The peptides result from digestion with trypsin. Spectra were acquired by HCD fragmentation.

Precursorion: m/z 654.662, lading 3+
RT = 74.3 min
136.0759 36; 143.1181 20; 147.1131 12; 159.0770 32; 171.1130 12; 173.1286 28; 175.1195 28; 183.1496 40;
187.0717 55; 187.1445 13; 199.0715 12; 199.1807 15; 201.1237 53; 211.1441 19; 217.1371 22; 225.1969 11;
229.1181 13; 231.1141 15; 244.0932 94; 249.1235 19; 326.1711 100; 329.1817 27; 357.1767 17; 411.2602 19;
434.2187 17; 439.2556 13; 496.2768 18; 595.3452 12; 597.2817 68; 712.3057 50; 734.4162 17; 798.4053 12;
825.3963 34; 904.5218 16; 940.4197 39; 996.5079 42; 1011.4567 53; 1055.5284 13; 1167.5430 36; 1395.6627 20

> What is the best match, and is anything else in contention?
DAGIPIDIGVADIDYMQR
Conf.: 0.99
Other contenders: none close

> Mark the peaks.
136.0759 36 immonium Y; 143.1181 20 internal-GI-CO; 147.1131 12 none; 159.0770 32 a2; 171.1130 12 internal-GI; 173.1286 28 none; 175.1195 28 y1; 183.1496 40 internal-IP-CO;
187.0717 55 b2; 187.1445 13 none; 199.0715 12 none; 199.1807 15 none; 201.1237 53 internal-ID-CO; 211.1441 19 internal-IP; 217.1371 22 none; 225.1969 11 none;
229.1181 13 internal-ID; 231.1141 15 none; 244.0932 94 b3; 249.1235 19 none; 326.1711 100 internal-PID; 329.1817 27 a4; 357.1767 17 b4; 411.2602 19 none;
434.2187 17 y3; 439.2556 13 internal-IPID; 496.2768 18 internal-PIDIG; 595.3452 12 internal-PIDIGV; 597.2817 68 y4; 712.3057 50 y5; 734.4162 17 none; 798.4053 12 none;
825.3963 34 y6; 904.5218 16 none; 940.4197 39 y7; 996.5079 42 none; 1011.4567 53 y8; 1055.5284 13 none; 1167.5430 36 y10; 1395.6627 20 y12

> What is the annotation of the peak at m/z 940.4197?
Ion y7 is the peak at m/z 940.4197: the last 7 residues (DIDYMQR), charge 1+.

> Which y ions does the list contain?
y1, y3, y4, y5, y6, y7, y8, y10 and y12.